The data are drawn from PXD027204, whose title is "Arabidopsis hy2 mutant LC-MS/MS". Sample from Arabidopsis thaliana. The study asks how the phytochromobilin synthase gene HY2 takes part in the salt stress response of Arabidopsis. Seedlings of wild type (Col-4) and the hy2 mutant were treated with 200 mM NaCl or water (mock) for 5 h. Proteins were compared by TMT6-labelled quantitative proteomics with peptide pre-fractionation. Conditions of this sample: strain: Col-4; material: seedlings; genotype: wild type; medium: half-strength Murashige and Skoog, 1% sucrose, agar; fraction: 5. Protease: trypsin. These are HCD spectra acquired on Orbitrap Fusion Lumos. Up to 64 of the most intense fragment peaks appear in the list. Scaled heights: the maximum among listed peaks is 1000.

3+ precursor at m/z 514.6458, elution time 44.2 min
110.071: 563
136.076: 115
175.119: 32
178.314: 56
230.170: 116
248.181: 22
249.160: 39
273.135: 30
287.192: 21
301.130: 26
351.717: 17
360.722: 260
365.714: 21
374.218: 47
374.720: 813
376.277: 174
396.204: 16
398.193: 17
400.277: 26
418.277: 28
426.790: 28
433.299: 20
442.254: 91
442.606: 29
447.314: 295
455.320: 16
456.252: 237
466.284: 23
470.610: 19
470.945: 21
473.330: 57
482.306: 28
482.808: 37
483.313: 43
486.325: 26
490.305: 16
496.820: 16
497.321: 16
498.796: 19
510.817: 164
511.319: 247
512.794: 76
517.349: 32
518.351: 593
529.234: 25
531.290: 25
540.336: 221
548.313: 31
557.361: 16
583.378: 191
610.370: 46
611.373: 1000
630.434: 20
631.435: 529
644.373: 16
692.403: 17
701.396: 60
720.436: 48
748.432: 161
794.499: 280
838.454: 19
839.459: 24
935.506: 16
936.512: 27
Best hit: [TMT6plex]-GPVGAHYLAAK[TMT6plex]
Confidence in the match: very strong
Lower-ranked matches: none in contention
Modifications: a TMT 6/10/11-plex tag on the N-terminus and a TMT 6/10/11-plex tag on K11 | Theoretical neutral mass: 1540.9131 Da | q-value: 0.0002 | Observed mass: 1540.916 Da | Residues whose order the peaks leave open: P2-V3
Fragment annotation: 110.071: imm(H) | 136.076: imm(Y) | 230.170: cleaved tag | 273.135: int. HY-CO | 287.192: b1 | 301.130: int. HY | 365.714: b6-H2O++ | 374.720: b6++ | 376.277: y1 | 447.314: y2 | 455.320: a3 | 456.252: b7++ | 466.284: y6++ | 483.313: b3 | 512.794: b8++ | 518.351: y3 | 540.336: b4 | 548.313: b9++ | 583.378: a5 | 611.373: b5 | 631.435: y4 | 720.436: a6 | 748.432: b6 | 794.499: y5